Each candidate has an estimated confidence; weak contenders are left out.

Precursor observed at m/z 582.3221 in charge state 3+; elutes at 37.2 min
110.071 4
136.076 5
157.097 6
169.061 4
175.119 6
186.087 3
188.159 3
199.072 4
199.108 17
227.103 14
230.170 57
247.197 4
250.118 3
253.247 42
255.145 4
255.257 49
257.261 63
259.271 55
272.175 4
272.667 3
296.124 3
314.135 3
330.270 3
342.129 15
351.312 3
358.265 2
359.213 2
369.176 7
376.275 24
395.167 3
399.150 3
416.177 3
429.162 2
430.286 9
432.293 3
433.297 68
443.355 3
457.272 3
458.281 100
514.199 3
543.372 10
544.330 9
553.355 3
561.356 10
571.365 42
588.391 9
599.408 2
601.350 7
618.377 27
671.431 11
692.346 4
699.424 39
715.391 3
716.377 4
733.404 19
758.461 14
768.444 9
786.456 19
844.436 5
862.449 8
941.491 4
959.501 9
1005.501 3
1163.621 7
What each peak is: 376.28: y1, 433.30: y2, 561.36: y3, 618.38: y4, 733.40: y5, 862.45: y6, 959.50: y7, 458.28: b1, 571.37: b2, 699.42: b3, 786.46: b4, 358.27: y1-H2O, 544.33: y3-NH3, 272.67: y3-NH3 2+, 601.35: y4-NH3, 715.39: y5-H2O, 716.38: y5-NH3, 844.44: y6-H2O, 941.49: y7-H2O, 553.36: b2-H2O, 768.44: b4-H2O, 430.29: a1, 543.37: a2, 671.43: a3, 758.46: a4, 186.09: GQ internal, 199.11: PE-CO internal, 227.10: PE internal, 296.12: SPE-H2O internal, 314.14: SPE internal, 342.13: PED internal, 399.15: PEDG internal, 429.16: SPED internal, 230.17: whole tag
Peptide call: (tmt)-K(succ)LQSPEDGQGK(tmt) - 90%
Formula: C69[13C]8H127N17[15N]2O26
Precursor error: +2.1 ppm
Explained intensity: 65%
Bonds covered: 10 of 10
Protein's organism: Pisum sativum
Neutral mass: 1743.944 Da

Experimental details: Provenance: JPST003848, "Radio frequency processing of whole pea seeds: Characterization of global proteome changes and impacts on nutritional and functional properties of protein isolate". The sample derives from Lathyrus oleraceus subsp. oleraceus. Experimental condition: material: seed protein isolate. Proteins were subjected to digestion with trypsin. These spectra were measured on Q Exactive.